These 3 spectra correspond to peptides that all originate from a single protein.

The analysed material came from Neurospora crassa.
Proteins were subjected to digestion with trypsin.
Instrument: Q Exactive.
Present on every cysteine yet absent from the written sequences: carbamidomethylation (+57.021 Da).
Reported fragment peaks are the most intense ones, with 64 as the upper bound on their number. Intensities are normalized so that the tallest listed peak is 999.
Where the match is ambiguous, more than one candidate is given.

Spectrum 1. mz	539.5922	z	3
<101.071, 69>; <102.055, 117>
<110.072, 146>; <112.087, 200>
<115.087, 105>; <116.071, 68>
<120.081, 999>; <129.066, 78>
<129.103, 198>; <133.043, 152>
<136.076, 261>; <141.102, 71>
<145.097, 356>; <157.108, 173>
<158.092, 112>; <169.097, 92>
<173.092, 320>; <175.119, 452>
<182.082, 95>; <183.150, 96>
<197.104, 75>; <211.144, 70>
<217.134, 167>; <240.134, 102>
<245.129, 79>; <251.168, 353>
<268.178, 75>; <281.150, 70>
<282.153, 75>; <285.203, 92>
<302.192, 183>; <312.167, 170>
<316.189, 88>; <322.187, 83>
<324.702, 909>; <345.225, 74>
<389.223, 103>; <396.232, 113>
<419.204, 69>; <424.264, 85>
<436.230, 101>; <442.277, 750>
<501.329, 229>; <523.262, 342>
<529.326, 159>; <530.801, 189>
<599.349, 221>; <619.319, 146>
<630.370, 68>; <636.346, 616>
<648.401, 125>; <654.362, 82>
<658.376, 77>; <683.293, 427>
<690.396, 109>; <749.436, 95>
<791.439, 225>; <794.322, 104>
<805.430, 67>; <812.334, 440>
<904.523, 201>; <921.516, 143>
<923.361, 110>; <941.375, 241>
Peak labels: 175.119 (y1) | 322.187 (y2) | 436.230 (y3) | 523.262 (y4) | 683.293 (y5) | 812.334 (y6) | 941.375 (y7) | 285.203 (b2) | 529.326 (b4) | 805.430 (b6) | 157.108 (y1-H2O) | 158.092 (y1-NH3) | 419.204 (y3-NH3) | 794.322 (y6-H2O) | 923.361 (y7-H2O) | 268.178 (b2-NH3) | 658.376 (b5-H2O) | 501.329 (a4) | 102.055 (E immonium) | 112.087 (R-NH3 immonium) | 120.081 (F immonium) | 133.043 (C(cam) immonium)
Likeliest peptide: RKPFFEECSNFR (almost certain, 99%)

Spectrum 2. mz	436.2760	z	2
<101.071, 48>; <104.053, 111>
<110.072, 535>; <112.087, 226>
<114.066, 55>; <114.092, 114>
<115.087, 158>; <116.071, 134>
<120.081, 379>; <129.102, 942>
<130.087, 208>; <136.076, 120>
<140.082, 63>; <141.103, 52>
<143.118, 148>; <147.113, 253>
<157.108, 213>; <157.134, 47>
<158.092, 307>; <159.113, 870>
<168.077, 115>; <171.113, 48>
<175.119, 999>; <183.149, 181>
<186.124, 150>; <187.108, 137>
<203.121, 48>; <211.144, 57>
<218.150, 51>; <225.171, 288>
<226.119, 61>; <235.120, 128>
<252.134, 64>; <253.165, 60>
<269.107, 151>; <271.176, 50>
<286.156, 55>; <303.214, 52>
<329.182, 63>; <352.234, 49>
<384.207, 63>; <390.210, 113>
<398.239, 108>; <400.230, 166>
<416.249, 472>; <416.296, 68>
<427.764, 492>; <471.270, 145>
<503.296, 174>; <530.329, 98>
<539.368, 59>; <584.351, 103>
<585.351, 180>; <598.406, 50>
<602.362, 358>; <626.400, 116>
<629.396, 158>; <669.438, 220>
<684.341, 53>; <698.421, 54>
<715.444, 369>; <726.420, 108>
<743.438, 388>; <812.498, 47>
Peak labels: 175.119 (y1) | 390.210 (y4) | 503.296 (y5) | 602.362 (y6) | 715.444 (y7) | 539.368 (b5) | 626.400 (b6) | 157.108 (y1-H2O) | 158.092 (y1-NH3) | 584.351 (y6-H2O) | 698.421 (y7-NH3) | 253.165 (b2-NH3) | 352.234 (b3-NH3) | 598.406 (a6) | 427.764 (p-NH3++) | 329.182 (internal-LGSA) | 112.087 (R-NH3 immonium)
Likeliest peptide: RIVLGSAR (almost certain, 99%)

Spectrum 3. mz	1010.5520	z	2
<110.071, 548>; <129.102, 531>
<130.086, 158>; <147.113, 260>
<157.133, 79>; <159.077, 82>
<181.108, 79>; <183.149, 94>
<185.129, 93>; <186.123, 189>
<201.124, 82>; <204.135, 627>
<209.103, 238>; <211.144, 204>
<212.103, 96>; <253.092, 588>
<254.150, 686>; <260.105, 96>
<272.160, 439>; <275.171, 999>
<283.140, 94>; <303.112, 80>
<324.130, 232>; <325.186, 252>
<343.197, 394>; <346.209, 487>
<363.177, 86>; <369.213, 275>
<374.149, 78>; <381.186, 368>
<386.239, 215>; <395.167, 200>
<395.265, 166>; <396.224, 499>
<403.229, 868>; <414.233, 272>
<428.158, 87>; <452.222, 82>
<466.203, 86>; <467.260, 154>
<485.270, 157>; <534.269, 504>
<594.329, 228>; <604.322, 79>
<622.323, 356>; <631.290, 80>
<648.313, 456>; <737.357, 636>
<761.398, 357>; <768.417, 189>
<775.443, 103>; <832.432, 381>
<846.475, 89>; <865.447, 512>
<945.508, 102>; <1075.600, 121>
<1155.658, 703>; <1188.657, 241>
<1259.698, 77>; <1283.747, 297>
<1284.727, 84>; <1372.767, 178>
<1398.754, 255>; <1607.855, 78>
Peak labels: 147.113 (y1) | 204.135 (y2) | 275.171 (y3) | 346.209 (y4) | 403.229 (y5) | 534.269 (y6) | 648.313 (y7) | 761.398 (y8) | 832.432 (y9) | 945.508 (y10) | 1155.658 (y12) | 1283.747 (y13) | 1398.754 (y14) | 768.417 (y15++) | 159.077 (b2) | 272.160 (b3) | 343.197 (b4) | 414.233 (b5) | 485.270 (b6) | 622.323 (b7) | 737.357 (b8) | 865.447 (b9) | 1075.600 (b11) | 1188.657 (b12) | 1259.698 (b13) | 129.102 (y1-H2O) | 130.086 (y1-NH3) | 186.123 (y2-H2O) | 631.290 (y7-NH3) | 254.150 (b3-H2O) | 325.186 (b4-H2O) | 396.224 (b5-H2O) | 467.260 (b6-H2O) | 604.322 (b7-H2O) | 386.239 (a5) | 157.133 (internal-LA-CO) | 181.108 (internal-AH-CO) | 183.149 (internal-PL-CO) | 185.129 (internal-LA) | 201.124 (internal-SL) | 209.103 (internal-AH) | 211.144 (internal-PL) | 253.092 (internal-HD) | 260.105 (internal-MGA) | 303.112 (internal-NMG) | 324.130 (internal-AHD) | 374.149 (internal-NMGA) | 381.186 (internal-HDK) | 395.167 (internal-AAHD) | 395.265 (internal-PLIA) | 452.222 (internal-AHDK) | 110.071 (H immonium)
Likeliest peptide: ASLAAAHDKPLIALNMGAAGK (almost certain, 99%)

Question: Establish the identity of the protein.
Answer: Pentafunctional AROM polypeptide (aro-1, Q8X071).